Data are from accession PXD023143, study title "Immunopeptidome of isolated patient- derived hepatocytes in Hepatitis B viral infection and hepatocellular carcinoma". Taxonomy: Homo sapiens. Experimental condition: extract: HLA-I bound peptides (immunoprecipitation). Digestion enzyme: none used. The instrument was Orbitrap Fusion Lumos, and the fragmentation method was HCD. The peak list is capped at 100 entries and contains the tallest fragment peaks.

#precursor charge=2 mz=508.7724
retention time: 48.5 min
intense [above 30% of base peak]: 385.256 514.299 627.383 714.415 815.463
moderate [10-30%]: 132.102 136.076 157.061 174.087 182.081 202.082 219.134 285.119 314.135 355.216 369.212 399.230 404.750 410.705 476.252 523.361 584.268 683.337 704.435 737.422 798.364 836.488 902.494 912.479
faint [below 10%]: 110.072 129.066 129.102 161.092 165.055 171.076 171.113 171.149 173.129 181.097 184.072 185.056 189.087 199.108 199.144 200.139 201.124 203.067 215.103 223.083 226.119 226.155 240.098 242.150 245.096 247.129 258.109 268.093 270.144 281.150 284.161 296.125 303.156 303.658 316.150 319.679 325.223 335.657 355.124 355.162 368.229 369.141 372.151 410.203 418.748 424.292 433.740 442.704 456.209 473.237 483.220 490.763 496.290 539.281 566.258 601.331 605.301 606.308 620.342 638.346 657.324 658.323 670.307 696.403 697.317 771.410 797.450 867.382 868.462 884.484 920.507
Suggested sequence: NSTSIEPRL
Certainty: near certain
Not ruled out: none
Modifications: none
Elemental formula: C42H73N13O16
Monoisotopic mass: 1015.5298 Da
Mass error: +0.4 ppm
Matched intensity: 46%
Bonds covered: 7 of 8
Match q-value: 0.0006
Observed mass: 1015.530 Da
What each peak is:
y1	132.10
y3	385.26
y4	514.30
y5	627.38
y6	714.42
y7	815.46
y8	902.49
b2	202.08
y3-NH3	368.23
y4-H2O	496.29
y6-H2O	696.40
y7-H2O	797.45
y7-H2O 2+	399.23
y8-H2O	884.48
b2-H2O	184.07
b2-NH3	185.06
b3-H2O	285.12
b4-H2O	372.15
a2	174.09
int. ST-CO	161.09
int. ST-H2O	171.08
int. SI-CO	173.13
int. ST	189.09
int. SI	201.12
Likely also present: PTDPKVVVY, 2+, precursor 509.28. Ions: y1 182.08, b2 199.11, y2 281.15, b3 314.14, b5 539.28, y6 704.44, b7 737.42, b8 836.49, y8 920.51